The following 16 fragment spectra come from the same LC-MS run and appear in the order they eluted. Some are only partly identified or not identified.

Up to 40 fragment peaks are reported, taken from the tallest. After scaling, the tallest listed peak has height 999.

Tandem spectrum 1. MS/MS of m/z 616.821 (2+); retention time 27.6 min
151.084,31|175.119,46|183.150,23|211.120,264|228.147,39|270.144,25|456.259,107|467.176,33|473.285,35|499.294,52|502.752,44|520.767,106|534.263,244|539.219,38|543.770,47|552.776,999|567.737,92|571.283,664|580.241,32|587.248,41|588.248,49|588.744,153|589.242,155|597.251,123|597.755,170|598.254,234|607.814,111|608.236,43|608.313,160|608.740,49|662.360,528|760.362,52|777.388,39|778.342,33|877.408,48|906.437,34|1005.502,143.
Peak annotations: nothing assigned
Potential peptides: unassigned

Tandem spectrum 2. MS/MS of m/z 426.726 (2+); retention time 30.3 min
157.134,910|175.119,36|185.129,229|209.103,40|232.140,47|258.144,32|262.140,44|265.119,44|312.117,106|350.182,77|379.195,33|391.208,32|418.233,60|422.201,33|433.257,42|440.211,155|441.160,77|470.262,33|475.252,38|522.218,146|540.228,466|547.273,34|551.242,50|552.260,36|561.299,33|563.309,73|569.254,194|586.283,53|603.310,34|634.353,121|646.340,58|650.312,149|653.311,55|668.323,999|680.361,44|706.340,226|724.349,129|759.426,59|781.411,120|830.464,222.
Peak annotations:
  262.14 y(2)
  418.23 y(4)
  569.25 y(5)
  668.32 y(6)
  781.41 y(7)
  391.21 y(7)²⁺
  185.13 b(2)
  706.34 b(7)
  551.24 y(5)-H2O
  650.31 y(6)-H2O
  157.13 a(2)
Potential peptides:
1) AIVEGVDK and a sodium ion in place of a proton (+21.982 Da), position not fixed by the fragments: 0.90

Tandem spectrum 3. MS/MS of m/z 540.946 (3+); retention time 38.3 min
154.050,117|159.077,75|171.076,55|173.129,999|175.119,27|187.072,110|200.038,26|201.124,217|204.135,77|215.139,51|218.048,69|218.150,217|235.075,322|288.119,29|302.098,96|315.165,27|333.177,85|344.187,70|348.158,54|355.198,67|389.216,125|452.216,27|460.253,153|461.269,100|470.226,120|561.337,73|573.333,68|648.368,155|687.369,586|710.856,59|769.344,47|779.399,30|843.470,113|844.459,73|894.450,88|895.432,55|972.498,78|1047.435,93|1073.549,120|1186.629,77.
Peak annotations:
  218.15 y(2)
  333.18 y(3)
  461.27 y(4)
  687.37 y(6)
  344.19 y(6)²⁺
  843.47 y(8)
  972.50 y(9)
  1073.55 y(10)
  1186.63 y(11)
  710.86 y(13)²⁺
  201.12 y(2)-NH3
  315.17 y(3)-H2O
  288.12 int(TEG)
  348.16 int(SM(+15.99)I)
  355.20 int(PEK)
  470.23 int(PEKD)
Potential peptides:
1) VVSM(+15.99)ITEGVPEKDAK as its M+2 isotope: 0.90
Modifications: oxidation on M4

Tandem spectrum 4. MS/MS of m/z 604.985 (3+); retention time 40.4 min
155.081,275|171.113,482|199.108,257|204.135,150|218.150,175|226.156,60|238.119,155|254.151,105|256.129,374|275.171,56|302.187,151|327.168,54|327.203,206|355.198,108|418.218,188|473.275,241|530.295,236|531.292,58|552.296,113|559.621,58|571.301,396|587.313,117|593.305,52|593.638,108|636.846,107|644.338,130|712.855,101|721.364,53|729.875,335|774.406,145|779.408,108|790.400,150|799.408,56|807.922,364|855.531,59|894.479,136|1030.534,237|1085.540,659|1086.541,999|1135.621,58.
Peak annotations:
  218.15 y(2)
  530.30 y(5)
  644.34 y(6)
  894.48 y(8)
  1135.62 y(10)
  636.85 y(11)²⁺
  729.88 y(13)²⁺
  779.41 y(14)²⁺
  807.92 y(15)²⁺
  571.30 y(16)³⁺
  199.11 b(2)
  256.13 b(3)
  355.20 b(4)
  721.36 y(13)-NH3²⁺
  799.41 y(15)-NH3²⁺
  238.12 b(3)-H2O
  171.11 a(2)
  327.20 a(4)
  254.15 int(PGV)
Potential peptides:
1) TPGVGEHQLHINP(+15.99)QAAK: 0.35
2) TPGVGEHQIHINP(+15.99)QAAK: 0.35
Mass alone cannot separate the I and L versions.

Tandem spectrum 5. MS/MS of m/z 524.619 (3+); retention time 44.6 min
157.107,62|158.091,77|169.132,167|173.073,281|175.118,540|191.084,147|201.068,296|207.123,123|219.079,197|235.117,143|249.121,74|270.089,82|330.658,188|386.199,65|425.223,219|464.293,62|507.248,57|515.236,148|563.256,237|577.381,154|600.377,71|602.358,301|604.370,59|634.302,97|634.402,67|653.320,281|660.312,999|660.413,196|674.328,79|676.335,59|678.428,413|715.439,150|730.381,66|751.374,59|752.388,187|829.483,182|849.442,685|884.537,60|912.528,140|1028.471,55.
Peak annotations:
  175.12 y(1)
  563.26 y(5)
  660.31 y(6)
  330.66 y(6)²⁺
  464.29 b(4)
  577.38 b(5)
  678.43 b(6)
  912.53 b(8)
  157.11 y(1)-H2O
  158.09 y(1)-NH3
  660.41 b(6)-H2O
  884.54 a(8)
Potential peptides:
1) RPPIITPHPGEMAR: 0.90
Modifications: none
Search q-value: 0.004

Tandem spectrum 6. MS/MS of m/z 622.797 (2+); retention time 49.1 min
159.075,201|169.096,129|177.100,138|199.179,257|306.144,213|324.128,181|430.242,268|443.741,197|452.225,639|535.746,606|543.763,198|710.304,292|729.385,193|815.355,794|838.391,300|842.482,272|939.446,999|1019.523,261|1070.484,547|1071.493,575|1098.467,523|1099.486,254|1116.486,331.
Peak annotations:
  430.24 y(3)
  710.30 y(5)
  838.39 y(6)
  939.45 y(7)
  543.76 y(8)²⁺
  159.08 b(2)
  306.14 b(3)
  815.36 b(7)
  1098.47 b(9)
  1070.48 a(9)
  1071.49 a(9)+i
Potential peptides:
1) TGFTKEEPWK, carrying a sodium ion in place of a proton (+21.982 Da) at an undetermined site: 0.90

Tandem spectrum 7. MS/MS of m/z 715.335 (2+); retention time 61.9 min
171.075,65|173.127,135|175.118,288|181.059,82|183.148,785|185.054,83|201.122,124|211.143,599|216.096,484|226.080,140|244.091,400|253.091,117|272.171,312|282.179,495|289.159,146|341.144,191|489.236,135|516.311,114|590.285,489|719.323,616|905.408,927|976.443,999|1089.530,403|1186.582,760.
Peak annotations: nothing assigned
Potential peptides: none found

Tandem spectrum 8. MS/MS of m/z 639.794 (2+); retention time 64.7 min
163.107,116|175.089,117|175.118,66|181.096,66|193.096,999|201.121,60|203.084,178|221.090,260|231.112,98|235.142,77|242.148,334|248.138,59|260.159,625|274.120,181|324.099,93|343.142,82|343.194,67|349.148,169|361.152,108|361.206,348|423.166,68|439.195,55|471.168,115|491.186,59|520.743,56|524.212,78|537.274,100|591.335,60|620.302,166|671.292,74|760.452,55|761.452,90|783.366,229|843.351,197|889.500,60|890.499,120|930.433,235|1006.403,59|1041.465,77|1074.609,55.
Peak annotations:
  260.16 y(2)
  361.21 y(3)
  620.30 y(5)
  783.37 y(6)
  930.43 y(7)
  221.09 b(2)
  349.15 b(3)
  242.15 y(2)-H2O
  343.19 y(3)-H2O
  1041.47 y(8)-NH3
  520.74 y(8)-H2O²⁺
  193.10 a(2)
  201.12 int(VT)
  324.10 int(YC(+57.02))
  343.14 int(C(+57.02)VT-H2O)
  361.15 int(C(+57.02)VT)
  423.17 int(YC(+57.02)V)
  439.20 int(YQF)
  471.17 int(FYC(+57.02))
  524.21 int(YC(+57.02)VT)
Potential peptides:
1) GYQFYC(+57.02)VTP(+15.99)K: 0.75

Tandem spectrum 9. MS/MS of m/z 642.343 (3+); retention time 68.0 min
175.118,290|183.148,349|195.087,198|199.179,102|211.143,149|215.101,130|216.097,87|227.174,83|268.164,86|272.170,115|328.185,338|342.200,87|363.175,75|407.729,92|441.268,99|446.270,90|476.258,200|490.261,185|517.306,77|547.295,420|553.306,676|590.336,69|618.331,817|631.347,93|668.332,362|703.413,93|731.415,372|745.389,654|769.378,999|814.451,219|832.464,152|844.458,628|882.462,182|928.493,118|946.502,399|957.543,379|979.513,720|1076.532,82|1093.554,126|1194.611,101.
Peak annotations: nothing assigned
Potential peptides: unidentified

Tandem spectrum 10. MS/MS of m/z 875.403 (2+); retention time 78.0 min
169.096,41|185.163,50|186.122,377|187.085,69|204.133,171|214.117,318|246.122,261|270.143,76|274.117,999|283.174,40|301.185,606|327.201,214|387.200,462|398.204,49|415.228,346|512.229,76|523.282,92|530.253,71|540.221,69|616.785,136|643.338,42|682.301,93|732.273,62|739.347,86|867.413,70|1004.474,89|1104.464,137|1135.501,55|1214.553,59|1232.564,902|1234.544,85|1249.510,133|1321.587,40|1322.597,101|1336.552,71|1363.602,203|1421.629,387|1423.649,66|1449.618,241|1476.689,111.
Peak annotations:
  204.13 y(2)
  301.19 y(3)
  867.41 y(8)
  1004.47 y(9)
  1135.50 y(10)
  1232.56 y(11)
  616.79 y(11)²⁺
  1363.60 y(12)
  682.30 y(12)²⁺
  1476.69 y(13)
  274.12 b(2)
  387.20 b(3)
  1249.51 b(10)
  1449.62 b(12)
  186.12 y(2)-H2O
  283.17 y(3)-H2O
  1214.55 y(11)-H2O
  246.12 a(2)
  1421.63 a(12)
  732.27 int(PMHQTD(+21.98))
Potential peptides:
1) SWLMPMHQTDSLPGK plus a sodium ion in place of a proton (+21.982 Da), site not determined: 0.90

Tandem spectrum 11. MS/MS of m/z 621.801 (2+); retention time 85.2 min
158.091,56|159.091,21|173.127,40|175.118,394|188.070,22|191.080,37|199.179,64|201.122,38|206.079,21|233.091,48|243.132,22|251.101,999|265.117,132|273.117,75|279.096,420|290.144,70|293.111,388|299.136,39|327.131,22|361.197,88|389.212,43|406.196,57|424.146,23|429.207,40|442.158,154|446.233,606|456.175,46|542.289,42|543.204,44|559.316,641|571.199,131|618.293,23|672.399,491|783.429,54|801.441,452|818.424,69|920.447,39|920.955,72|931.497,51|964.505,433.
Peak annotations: nothing assigned
Potential peptides: not identified

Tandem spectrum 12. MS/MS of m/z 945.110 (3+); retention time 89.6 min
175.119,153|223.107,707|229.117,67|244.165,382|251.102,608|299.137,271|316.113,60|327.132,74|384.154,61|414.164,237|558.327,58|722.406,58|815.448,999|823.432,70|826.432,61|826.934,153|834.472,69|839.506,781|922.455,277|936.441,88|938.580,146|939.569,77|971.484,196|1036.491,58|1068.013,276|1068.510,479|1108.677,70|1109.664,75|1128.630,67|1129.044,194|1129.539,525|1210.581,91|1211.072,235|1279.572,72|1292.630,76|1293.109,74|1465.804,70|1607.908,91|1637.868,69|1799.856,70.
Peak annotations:
  244.17 y(2)
  558.33 y(5)
  1128.63 y(11)
  971.48 y(17)²⁺
  1129.04 y(20)²⁺
  1210.58 y(21)²⁺
  251.10 b(2)
  414.16 b(3)
  938.58 y(9)-H2O
  223.11 a(2)
  316.11 int(GEE)
  384.15 int(YYG)
Potential peptides:
1) SYYYGEEVGYWNH(+57.02)GDTALIVNTPK: 0.30

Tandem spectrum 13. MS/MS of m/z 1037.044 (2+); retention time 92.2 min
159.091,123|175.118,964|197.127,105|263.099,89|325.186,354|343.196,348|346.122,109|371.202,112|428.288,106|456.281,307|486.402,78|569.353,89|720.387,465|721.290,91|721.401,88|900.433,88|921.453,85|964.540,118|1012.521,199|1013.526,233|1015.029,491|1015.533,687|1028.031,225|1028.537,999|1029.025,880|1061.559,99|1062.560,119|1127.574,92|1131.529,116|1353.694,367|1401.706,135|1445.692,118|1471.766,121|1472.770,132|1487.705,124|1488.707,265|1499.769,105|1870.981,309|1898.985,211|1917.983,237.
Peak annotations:
  175.12 y(1)
  1012.52 y(9)
  1353.69 y(12)
  343.20 b(3)
  456.28 b(4)
  720.39 b(6)
  1061.56 b(9)
  1499.77 b(14)
  1898.99 b(17)
  371.20 y(3)-NH3
  1487.71 y(13)-NH3
  921.45 y(16)-NH3²⁺
  197.13 b(2)-H2O
  325.19 b(3)-H2O
  1870.98 a(17)
  1028.03 p-H2O²⁺
  1028.54 p-NH3²⁺
  159.09 W immonium
  1013.53 y(9)+i
  1062.56 b(9)+i
Potential peptides:
1) ITQLIEQVNPGGQVWNVR plus a sodium ion in place of a proton (+21.982 Da), site not determined: 0.40

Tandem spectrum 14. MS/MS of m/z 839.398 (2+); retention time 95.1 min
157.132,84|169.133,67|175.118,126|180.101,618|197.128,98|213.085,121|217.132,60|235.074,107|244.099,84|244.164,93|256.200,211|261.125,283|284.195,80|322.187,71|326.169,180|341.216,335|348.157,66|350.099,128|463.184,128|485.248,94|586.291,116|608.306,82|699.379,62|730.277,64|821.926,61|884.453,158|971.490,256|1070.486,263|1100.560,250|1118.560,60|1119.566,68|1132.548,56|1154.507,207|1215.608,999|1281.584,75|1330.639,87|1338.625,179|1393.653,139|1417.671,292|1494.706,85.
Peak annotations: nothing assigned
Potential peptides: not identified

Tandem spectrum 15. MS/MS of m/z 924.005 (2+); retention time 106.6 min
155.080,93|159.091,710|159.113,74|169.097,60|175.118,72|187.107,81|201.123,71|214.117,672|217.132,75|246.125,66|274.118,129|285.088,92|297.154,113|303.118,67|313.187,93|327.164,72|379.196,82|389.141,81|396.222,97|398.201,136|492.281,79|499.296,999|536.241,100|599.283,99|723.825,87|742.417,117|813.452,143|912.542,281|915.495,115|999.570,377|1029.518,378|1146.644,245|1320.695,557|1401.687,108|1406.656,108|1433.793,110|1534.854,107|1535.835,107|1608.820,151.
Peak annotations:
  912.54 y(9)
  999.57 y(10)
  1146.64 y(11)
  1320.70 y(12)
  1433.79 y(13)
  1534.85 y(14)
  214.12 b(2)
  313.19 b(3)
  201.12 y(2)-NH3
  396.22 b(4)-H2O
  915.50 p-NH3²⁺
  327.16 int(PTQ)
  398.20 int(PTQA)
Potential peptides:
1) VNVTLC(+71.04)FSPTQALLAAK: 0.40

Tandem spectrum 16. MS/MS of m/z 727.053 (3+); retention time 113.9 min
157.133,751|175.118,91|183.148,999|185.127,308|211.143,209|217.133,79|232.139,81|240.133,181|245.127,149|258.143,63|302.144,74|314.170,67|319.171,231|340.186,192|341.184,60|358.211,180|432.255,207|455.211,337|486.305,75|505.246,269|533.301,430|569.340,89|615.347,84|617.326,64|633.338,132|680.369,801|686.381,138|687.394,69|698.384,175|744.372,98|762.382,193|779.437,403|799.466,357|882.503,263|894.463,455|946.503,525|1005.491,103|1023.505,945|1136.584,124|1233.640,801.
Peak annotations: nothing assigned
Potential peptides: no reliable match

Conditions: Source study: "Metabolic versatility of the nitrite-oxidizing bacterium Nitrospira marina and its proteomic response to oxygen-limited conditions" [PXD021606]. The sample is from Nitrospira marina Nb-295. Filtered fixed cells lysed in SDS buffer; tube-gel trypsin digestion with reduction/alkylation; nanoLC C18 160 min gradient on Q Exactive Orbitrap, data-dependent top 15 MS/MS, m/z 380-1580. Conditions of this sample: strain: Nb-295; material: cells. For digestion, trypsin was used. MS instrument: Q Exactive.